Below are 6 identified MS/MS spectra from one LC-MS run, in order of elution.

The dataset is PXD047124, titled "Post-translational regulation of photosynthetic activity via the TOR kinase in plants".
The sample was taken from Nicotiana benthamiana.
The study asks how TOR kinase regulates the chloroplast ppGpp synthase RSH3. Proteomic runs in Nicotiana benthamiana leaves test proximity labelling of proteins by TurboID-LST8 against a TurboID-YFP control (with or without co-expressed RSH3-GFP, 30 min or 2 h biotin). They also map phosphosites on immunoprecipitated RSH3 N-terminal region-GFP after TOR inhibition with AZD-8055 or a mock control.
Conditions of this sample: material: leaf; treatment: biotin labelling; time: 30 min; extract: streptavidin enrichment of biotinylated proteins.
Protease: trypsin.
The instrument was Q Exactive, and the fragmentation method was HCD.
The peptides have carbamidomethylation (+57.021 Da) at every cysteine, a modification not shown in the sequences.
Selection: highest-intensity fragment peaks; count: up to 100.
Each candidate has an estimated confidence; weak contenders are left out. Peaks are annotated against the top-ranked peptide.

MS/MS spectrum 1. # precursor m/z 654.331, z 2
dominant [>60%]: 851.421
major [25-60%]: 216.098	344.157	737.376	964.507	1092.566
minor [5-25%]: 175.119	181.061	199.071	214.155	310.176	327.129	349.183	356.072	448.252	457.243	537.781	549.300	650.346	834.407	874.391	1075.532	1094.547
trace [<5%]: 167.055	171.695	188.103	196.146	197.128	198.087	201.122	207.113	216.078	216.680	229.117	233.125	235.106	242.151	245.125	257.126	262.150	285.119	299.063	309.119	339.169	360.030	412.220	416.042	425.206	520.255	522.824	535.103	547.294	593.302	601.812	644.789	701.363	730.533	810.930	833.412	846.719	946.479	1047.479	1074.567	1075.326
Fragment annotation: 175.119 [y1+]; 262.150 [y2+]; 349.183 [y3+]; 448.252 [y4+]; 549.300 [y5+]; 650.346 [y6+]; 737.376 [y7+]; 851.421 [y8+]; 964.507 [y9+]; 1092.566 [y10+]; 216.098 [b2+]; 344.157 [b3+]; 457.243 [b4+]; 245.125 [y2-NH3+]; 833.412 [y8-H2O+]; 1075.532 [y10-NH3+]; 537.781 [y10-H2O++]; 601.812 [y11-H2O++]; 198.087 [b2-H2O+]; 199.071 [b2-NH3+]; 327.129 [b3-NH3+]; 188.103 [a2+]; 201.122 [internal TV]; 214.155 [internal QI-CO]; 242.151 [internal QI]; 257.126 [internal QQ]
Potential peptides: {"SQQINSTTVSSR": 0.99}

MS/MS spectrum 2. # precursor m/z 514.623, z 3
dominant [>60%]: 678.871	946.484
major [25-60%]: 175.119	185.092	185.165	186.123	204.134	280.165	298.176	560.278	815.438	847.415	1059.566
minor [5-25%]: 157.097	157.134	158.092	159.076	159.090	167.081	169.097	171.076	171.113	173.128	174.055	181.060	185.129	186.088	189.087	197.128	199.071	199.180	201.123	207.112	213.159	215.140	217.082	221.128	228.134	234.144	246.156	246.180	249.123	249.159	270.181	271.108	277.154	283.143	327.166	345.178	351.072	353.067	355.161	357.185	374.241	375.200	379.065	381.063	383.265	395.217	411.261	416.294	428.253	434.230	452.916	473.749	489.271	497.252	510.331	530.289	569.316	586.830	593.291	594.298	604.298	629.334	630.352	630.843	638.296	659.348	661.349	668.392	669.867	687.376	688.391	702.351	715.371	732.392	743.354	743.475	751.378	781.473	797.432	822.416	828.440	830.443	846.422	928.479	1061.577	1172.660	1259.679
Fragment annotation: 204.134 [y2+]; 374.241 [y4+]; 489.271 [y5+]; 604.298 [y6+]; 732.392 [y7+]; 847.415 [y8+]; 946.484 [y9+]; 473.749 [y9++]; 1059.566 [y10+]; 530.289 [y10++]; 1172.660 [y11+]; 586.830 [y11++]; 1259.679 [y12+]; 630.352 [y12++]; 678.871 [y13++]; 452.916 [y13+++]; 186.123 [b2+]; 669.867 [b13++]; 715.371 [y7-NH3+]; 928.479 [y9-H2O+]; 169.097 [b2-NH3+]; 661.349 [b13-NH3++]; 228.134 [internal GLG]; 280.165 [internal PSI-H2O]; 298.176 [internal PSI]; 411.261 [internal PSII]; 510.331 [internal PSIIV]
Potential peptides: {"GKPSIIVDKDDGLGK": 0.99}

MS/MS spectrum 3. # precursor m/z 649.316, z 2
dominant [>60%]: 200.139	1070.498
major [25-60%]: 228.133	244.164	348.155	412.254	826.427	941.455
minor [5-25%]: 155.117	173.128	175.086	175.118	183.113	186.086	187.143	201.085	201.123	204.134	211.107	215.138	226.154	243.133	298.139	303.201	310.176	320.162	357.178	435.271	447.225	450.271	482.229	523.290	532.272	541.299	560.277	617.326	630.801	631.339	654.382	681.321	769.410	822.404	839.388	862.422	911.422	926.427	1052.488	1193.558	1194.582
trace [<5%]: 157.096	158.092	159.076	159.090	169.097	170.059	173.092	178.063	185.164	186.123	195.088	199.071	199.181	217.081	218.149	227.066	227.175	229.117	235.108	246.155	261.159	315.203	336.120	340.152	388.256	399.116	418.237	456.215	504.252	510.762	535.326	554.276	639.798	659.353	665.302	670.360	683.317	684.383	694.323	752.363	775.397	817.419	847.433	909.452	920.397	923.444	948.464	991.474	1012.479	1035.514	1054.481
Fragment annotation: 244.164 [y2+]; 315.203 [y3+]; 412.254 [y4+]; 541.299 [y5+]; 654.382 [y6+]; 769.410 [y7+]; 826.427 [y8+]; 941.455 [y9+]; 1070.498 [y10+]; 228.133 [b2+]; 357.178 [b3+]; 1054.481 [b10+]; 226.154 [y2-H2O+]; 523.290 [y5-H2O+]; 923.444 [y9-H2O+]; 1052.488 [y10-H2O+]; 211.107 [b2-NH3+]; 340.152 [b3-NH3+]; 200.139 [a2+]; 169.097 [internal PA]; 201.123 [internal DI-CO]; 215.138 [internal LE-CO]; 229.117 [internal DI]; 243.133 [internal LE]; 298.139 [internal EPA]
Potential peptides: {"NLEDGDIEPAPK": 0.99}

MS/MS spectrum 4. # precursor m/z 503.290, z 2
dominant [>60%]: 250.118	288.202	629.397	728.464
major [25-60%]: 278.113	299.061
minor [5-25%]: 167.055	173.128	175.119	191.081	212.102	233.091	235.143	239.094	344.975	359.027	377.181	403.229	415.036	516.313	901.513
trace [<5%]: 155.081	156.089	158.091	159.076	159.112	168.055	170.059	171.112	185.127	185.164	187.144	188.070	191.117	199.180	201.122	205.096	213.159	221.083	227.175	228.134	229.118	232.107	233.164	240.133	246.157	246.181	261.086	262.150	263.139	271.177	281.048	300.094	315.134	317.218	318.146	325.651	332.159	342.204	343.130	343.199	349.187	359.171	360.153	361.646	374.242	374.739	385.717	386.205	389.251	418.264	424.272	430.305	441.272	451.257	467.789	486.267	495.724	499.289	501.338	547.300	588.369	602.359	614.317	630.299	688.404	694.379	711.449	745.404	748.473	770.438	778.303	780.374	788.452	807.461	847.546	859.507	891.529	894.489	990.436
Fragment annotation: 175.119 [y1+]; 288.202 [y2+]; 403.229 [y3+]; 516.313 [y4+]; 629.397 [y5+]; 728.464 [y6+]; 891.529 [y7+]; 278.113 [b2+]; 377.181 [b3+]; 158.091 [y1-NH3+]; 271.177 [y2-NH3+]; 386.205 [y3-NH3+]; 499.289 [y4-NH3+]; 261.086 [b2-NH3+]; 359.171 [b3-H2O+]; 360.153 [b3-NH3+]; 250.118 [a2+]; 349.187 [a3+]; 185.164 [internal VL-CO]; 199.180 [internal LI-CO]; 201.122 [internal ID-CO]; 213.159 [internal VL]; 227.175 [internal LI]; 229.118 [internal ID]; 235.143 [internal YV-CO]; 263.139 [internal YV]; 342.204 [internal LID]; 441.272 [internal VLID]
Potential peptides: {"NYVLIDIR": 0.99}

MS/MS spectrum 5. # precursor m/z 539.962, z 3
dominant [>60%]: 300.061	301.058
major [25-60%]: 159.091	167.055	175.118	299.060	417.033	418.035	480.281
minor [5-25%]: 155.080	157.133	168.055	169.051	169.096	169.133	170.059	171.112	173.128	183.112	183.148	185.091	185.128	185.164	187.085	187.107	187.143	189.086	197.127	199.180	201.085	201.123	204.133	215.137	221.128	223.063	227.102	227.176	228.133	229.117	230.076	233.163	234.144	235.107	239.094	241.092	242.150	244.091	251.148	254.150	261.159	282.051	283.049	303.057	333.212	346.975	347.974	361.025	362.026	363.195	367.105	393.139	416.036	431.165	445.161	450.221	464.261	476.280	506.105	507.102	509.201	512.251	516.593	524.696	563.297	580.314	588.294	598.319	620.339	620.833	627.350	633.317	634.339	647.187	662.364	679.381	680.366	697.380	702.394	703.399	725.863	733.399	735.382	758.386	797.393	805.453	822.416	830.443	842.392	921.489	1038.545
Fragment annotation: 234.144 [y2+]; 450.221 [y4+]; 563.297 [y5+]; 634.339 [y6+]; 735.382 [y7+]; 822.416 [y8+]; 921.489 [y9+]; 242.150 [b2+]; 598.319 [b5+]; 697.380 [b6+]; 580.314 [b5-H2O+]; 679.381 [b6-H2O+]; 680.366 [b6-NH3+]; 1038.545 [b10-NH3+]
Potential peptides: {"QLIDQVVSTALSESK": 0.90}

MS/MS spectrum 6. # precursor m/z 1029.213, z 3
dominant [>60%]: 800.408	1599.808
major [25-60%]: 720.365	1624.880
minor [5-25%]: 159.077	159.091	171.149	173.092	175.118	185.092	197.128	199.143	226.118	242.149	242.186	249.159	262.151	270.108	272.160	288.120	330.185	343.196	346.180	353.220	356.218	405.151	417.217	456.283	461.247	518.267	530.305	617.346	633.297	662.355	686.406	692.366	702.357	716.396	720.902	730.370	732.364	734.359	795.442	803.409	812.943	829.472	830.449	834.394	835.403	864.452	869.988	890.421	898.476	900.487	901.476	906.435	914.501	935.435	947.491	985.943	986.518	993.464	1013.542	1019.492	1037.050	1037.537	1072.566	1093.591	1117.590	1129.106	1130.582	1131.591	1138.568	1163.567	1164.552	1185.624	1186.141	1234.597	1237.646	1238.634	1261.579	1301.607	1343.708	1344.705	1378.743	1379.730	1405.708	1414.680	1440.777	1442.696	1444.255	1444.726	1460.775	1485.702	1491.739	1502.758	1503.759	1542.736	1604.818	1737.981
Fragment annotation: 175.118 [y1+]; 461.247 [y4+]; 518.267 [y5+]; 716.396 [y7+]; 1072.566 [y11+]; 1405.708 [y14+]; 1502.758 [y15+]; 1599.808 [y16+]; 800.408 [y16++]; 864.452 [y17++]; 986.518 [y19++]; 1037.050 [y20++]; 1093.591 [y21++]; 1378.743 [y27++]; 1444.255 [y28++]; 199.143 [b2+]; 330.185 [b3+]; 900.487 [b9+]; 1737.981 [b17+]; 1185.624 [b23++]; 171.149 [a2+]; 343.196 [internal VVGS]; 346.180 [internal LTM]; 417.217 [internal ALTM]; 1503.759 [y15+ iso1]
Potential peptides: {"VVMASDLLALTMLKPPGEFGADIVVGSAQR": 0.90}